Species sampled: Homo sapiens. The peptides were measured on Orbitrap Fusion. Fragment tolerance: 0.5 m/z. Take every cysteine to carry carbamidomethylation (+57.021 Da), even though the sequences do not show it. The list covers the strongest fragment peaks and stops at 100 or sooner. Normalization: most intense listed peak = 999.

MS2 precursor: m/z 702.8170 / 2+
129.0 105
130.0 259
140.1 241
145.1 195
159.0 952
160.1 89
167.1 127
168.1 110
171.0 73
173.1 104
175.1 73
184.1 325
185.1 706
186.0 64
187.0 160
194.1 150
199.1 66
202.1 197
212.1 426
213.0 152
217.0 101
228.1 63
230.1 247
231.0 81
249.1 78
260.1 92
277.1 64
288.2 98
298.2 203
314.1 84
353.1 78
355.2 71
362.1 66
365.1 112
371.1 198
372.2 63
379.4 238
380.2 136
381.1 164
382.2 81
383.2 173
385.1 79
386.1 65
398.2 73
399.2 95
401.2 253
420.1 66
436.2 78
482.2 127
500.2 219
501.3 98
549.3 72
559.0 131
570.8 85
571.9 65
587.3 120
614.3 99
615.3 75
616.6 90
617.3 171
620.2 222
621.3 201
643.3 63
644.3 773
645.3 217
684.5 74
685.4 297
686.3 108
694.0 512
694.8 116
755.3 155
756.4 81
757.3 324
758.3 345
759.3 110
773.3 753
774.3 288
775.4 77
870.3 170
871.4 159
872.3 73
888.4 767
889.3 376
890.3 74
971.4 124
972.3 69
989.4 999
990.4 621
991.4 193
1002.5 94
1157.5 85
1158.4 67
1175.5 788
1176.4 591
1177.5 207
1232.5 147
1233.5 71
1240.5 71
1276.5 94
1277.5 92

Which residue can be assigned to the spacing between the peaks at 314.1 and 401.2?
Taking the difference yields 87.1, in agreement with serine (S), residue mass 87.0.

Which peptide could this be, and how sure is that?
QTWTDEGSVSER[Label:13C(6)15N(4)] 99%

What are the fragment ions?
159.0: imm. W | 167.1: y1-H2O | 185.1: y1 | 202.1: a2 | 212.1: b2-H2O | 230.1: b2 | 314.1: y2 | 383.2: y3-H2O | 398.2: b3-H2O | 399.2: b3-NH3 | 401.2: y3 | 482.2: y4-H2O | 500.2: y4 or b4-NH3 | 587.3: y5 | 614.3: b5-H2O | 644.3: y6 | 645.3: y6 iso1 | 694.0: prec-H2O++ | 755.3: y7-H2O | 756.4: y7-H2O iso1 | 773.3: y7 | 774.3: y7 iso1 | 870.3: y8-H2O | 888.4: y8 | 889.3: y8 iso1 | 971.4: y9-H2O | 989.4: y9 | 990.4: y9 iso1 | 1157.5: y10-H2O | 1175.5: y10 | 1176.4: y10 iso1 | 1276.5: y11 | 1277.5: y11 iso1

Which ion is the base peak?
The annotation at m/z 989.4 is y9, which stands for the last 9 residues (TDEGSVSER), charge 1+.

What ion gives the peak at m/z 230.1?
You are looking at b2 at m/z 230.1, which corresponds to the first 2 residues (QT), charge 1+.